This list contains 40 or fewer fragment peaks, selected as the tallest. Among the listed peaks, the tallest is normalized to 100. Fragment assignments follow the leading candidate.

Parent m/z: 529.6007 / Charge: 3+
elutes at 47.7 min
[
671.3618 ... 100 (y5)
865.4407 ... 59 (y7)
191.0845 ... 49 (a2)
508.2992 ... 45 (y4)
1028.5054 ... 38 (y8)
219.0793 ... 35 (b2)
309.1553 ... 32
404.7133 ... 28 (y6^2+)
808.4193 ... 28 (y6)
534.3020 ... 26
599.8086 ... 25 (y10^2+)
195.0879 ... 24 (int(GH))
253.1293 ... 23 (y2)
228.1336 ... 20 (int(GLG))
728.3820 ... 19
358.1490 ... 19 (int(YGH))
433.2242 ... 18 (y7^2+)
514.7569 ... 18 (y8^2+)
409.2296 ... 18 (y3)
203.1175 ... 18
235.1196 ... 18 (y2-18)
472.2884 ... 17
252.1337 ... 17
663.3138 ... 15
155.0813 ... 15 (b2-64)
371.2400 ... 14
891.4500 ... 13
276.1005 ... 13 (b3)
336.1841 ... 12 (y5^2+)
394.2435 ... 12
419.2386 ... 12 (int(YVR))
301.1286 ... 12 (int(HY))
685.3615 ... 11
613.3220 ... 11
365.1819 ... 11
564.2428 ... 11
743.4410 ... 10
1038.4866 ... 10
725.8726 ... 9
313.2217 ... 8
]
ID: M[Oxidation]AGLGLYGHYVRPH
Est. probability: 0.99
PTMs: oxidation on M1
Formula: C72H107N21O18S
Error: -1.3 ppm
Share of listed intensity explained: 70%
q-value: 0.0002
Precursor neutral mass: 1585.780 Da
Cleavage: one end was not made by the enzyme
Residues whose order the peaks leave open: M1-A2, G5-L6, P13-H14

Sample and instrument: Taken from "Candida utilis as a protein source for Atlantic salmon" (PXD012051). Taxon: Salmo salar. Conditions of this sample: material: blood plasma. The enzyme used for digestion was trypsin. Spectrometer: Q Exactive.